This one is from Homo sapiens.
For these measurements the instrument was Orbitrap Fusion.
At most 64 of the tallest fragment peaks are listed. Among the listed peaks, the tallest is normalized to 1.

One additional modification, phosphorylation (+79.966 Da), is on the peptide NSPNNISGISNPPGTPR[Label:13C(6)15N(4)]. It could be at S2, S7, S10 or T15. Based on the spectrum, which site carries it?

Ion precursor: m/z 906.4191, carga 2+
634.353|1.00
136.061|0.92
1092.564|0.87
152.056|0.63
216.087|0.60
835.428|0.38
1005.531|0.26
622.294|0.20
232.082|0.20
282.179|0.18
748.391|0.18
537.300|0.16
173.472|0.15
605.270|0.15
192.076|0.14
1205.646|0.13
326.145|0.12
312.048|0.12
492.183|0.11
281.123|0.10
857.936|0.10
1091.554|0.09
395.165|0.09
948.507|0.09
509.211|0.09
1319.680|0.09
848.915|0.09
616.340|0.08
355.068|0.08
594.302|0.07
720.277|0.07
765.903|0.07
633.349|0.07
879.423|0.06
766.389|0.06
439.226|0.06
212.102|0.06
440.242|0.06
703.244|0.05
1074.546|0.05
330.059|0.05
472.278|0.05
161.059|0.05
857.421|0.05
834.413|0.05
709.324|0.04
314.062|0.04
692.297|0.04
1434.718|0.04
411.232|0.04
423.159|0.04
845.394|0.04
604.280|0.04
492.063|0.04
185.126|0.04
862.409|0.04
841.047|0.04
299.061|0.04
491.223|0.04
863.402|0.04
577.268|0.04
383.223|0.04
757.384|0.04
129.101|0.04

The modification is assigned to S2: NS[Phospho]PNNISGISNPPGTPR[Label:13C(6)15N(4)]. With the modification on S2 there is a fit to y11 at 1092.564, y12 at 1205.646 and y13 at 1319.680; with it on S7 there is not. The fragment evidence, y8 at 835.428, y10 at 1005.531 and y11 at 1092.564, agrees with S2 but not with S10. The evidence from y6 at 634.353, y8 at 835.428 and y11 at 1092.564 fits S2 and not T15.

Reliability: secure
Assigned peaks: 185.13 y1, 282.18 y2, 383.22 y3, 440.24 y4, 537.30 y5, 634.35 y6, 748.39 y7, 835.43 y8, 948.51 y9, 1005.53 y10, 1092.56 y11, 1205.65 y12, 1319.68 y13, 765.90 y15(2+), 720.28 b6, 616.34 y6-18, 1074.55 y11-18, 757.38 y15-17(2+), 281.12 b3-98, 395.17 b4-98, 509.21 b5-98, 622.29 b6-98, 703.24 b6-17, 709.32 b7-98, 879.42 b9-98, 857.42 parent-98(2+), 212.10 int PN, 326.15 int PNN, 439.23 int PNNI, 857.94 parent-98(2+) M+1